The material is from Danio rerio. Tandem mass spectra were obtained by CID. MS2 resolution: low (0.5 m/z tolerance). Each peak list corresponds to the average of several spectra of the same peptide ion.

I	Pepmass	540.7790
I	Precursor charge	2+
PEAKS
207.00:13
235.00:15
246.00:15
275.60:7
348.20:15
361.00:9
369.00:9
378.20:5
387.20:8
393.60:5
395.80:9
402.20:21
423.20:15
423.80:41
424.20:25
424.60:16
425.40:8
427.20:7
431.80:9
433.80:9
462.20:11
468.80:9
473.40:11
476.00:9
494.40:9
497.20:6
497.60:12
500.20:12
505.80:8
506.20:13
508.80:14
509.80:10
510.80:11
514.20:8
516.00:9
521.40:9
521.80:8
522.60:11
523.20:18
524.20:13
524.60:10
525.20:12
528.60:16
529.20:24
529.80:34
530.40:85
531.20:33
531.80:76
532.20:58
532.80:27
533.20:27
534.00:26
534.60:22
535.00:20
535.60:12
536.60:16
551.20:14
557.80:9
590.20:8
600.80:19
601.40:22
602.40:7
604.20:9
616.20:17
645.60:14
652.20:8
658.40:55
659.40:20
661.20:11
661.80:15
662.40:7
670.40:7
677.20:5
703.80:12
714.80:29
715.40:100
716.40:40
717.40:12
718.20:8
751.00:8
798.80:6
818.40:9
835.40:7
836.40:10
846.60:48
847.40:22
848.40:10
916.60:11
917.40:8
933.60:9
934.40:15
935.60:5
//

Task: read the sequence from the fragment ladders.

Precursor neutral mass is 1079.543 Da (m/z 540.7790, charge state 2+).

The y series is read from the C-terminus and starts from water plus a proton (19.018):
y ion 402.20: +383.18 = residues left unassigned
y ion 473.40: +71.20 = A
y ion 530.40: +57.00 = G
y ion 601.40: +71.00 = A
y ion 658.40: +57.00 = G
y ion 715.40: +57.00 = G
y ion 846.60: +131.20 = M
y ion 933.60: +87.00 = S
Last y ion to whole peptide (MH+): 146.95 = F

Take a proton (1.007) as the start and read the b series from the N-terminus:
b ion 423.20: +422.19 = residues left unassigned
b ion 551.20: +128.00 = a gap that could be K/Q, or A + G
b ion 835.40: +284.20 = a gap that could be F + H, or H + M(+15.99), or K/Q + R
b ion 934.40: +99.00 = V
Step from the last b ion to MH+ less water: 128.14 = K/Q

Between the cleavages of b 835.40 and y 402.20, by the precursor mass: 156.04 = a gap that could be R, or G + V

Partial sequence: FSMGGAGA[156.04]V(K/Q).

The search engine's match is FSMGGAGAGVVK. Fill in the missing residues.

The gap of 156.04 is GV, calculated 156.090.
Its calculated mass is 1079.543 Da, and the precursor gives 1079.543.

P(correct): 0.99
Peak annotations: b3-H2O (348.20), y4 (402.20), b4 (423.20), y10(2+) (423.80), b5-H2O (462.20), y5 (473.40), y6 (530.40), precursor-H2O(2+) (531.80), b6 (551.20), b7-H2O (590.20), y7 (601.40), y7 isotope (602.40), y8 (658.40), y8 isotope (659.40), y9 (715.40), y9 isotope (716.40), b10 (835.40), y10 (846.60), y10 isotope (847.40), y11 (933.60), b11 (934.40), b11 isotope (935.60)